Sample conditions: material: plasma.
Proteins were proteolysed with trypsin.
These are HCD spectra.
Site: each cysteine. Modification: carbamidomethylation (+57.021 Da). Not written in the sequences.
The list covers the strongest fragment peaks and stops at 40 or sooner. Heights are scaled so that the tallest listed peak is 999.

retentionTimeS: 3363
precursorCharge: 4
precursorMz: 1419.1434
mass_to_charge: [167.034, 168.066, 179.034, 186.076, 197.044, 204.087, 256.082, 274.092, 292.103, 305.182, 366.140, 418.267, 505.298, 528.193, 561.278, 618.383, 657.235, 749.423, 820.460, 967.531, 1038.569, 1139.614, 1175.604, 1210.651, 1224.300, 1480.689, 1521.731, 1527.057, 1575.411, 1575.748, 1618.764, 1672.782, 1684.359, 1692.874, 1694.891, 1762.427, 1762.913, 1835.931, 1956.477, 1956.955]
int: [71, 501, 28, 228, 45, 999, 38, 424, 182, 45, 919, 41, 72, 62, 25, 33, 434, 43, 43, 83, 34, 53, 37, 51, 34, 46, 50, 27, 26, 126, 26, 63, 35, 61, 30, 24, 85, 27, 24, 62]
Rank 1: none found
Measured neutral mass: 5672.544 Da